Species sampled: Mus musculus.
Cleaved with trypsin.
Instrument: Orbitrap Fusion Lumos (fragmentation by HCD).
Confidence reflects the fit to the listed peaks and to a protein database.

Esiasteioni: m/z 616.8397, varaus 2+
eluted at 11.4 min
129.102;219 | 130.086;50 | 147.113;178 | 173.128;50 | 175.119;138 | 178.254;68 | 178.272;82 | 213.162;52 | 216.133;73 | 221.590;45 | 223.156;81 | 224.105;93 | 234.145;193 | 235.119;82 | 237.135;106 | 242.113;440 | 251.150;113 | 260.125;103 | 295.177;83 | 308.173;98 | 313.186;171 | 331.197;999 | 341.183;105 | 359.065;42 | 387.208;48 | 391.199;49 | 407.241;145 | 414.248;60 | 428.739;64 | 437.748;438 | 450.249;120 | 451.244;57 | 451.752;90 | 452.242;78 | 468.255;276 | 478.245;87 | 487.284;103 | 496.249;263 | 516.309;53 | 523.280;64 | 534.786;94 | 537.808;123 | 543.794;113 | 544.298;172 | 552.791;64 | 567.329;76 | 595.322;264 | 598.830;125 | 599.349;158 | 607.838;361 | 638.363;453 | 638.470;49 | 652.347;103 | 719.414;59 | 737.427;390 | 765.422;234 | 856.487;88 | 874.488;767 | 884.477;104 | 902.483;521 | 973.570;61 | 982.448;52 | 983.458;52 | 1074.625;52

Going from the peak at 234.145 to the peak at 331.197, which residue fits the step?
Measured gap 97.052 versus residue mass 97.053: a match to proline (P).

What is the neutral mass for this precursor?
1231.665 Da, the result of (m/z minus 1.00728) times 2.

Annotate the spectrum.
147.11 y1 +K, 234.15 y2 +S, 331.20 y3 +P, 468.26 y4 +H, 638.36 y6 +GI, 737.43 y7 +V, 874.49 y8 +H, 437.75 y8^2, 973.57 y9 +V, 487.28 y9^2, 537.81 y10^2 +T, 260.13 b3 +GTT, 496.25 b5 +VH, 595.32 b6 +V, 652.35 b7 +G, 765.42 b8 +I, 902.48 b9 +H, 451.75 b9^2, 543.79 b11^2 +PS, 129.10 y1-18, 130.09 y1-17, 216.13 y2-18, 313.19 y3-18, 450.25 y4-18, 719.41 y7-18, 856.49 y8-18, 428.74 y8-18^2, 242.11 b3-18, 341.18 b4-18, 478.25 b5-18, 884.48 b9-18, 534.79 b11-18^2, 567.33 a6, 607.84 p-18^2, 223.16 int. IH-28, 235.12 int. HP, 237.14 int. VH, 251.15 int. IH, 308.17 int. GIH, 407.24 int. HVGI

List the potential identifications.
GTTVHVGIHPSK (0.99)